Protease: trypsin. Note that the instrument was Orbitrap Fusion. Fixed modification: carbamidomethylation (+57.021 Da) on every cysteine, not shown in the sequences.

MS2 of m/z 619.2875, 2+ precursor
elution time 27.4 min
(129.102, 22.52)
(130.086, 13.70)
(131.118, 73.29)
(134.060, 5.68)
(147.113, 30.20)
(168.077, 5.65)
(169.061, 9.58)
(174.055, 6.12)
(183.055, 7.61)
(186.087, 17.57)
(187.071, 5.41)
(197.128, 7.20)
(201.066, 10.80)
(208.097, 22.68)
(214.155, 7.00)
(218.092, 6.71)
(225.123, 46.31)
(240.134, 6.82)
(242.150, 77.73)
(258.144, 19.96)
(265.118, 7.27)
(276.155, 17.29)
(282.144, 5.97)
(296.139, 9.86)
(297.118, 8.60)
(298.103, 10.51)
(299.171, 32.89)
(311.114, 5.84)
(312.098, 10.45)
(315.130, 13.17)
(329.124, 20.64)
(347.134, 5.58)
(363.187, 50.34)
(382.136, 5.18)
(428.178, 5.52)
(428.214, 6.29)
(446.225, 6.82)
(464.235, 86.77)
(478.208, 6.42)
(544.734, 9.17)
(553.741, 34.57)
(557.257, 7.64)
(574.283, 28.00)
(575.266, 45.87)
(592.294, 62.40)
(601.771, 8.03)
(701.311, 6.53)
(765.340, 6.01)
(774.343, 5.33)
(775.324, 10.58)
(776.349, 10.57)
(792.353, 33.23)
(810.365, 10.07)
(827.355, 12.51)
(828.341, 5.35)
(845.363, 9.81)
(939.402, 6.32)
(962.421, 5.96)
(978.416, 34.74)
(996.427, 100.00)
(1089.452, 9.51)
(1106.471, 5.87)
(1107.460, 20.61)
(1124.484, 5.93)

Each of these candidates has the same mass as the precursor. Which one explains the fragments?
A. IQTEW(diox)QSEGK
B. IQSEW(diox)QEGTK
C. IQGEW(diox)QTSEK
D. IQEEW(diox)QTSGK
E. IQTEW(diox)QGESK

The answer is C.

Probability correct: 0.90
Matched peaks:
147.113 y(1)
276.155 y(2)
363.187 y(3)
464.235 y(4)
592.294 y(5)
810.365 y(6)
939.402 y(7)
996.427 y(8)
1124.484 y(9)
242.150 b(2)
299.171 b(3)
428.214 b(4)
774.343 b(6)
962.421 b(8)
129.102 y(1)-H2O
130.086 y(1)-NH3
258.144 y(2)-H2O
446.225 y(4)-H2O
574.283 y(5)-H2O
575.266 y(5)-NH3
792.353 y(6)-H2O
978.416 y(8)-H2O
1106.471 y(9)-H2O
1107.460 y(9)-NH3
553.741 y(9)-H2O²⁺
225.123 b(2)-NH3
282.144 b(3)-NH3
214.155 a(2)
169.061 internal-GE-H2O
186.087 internal-QG
187.071 internal-GE
297.118 internal-QGE-H2O
315.130 internal-QGE
347.134 internal-W(diox)Q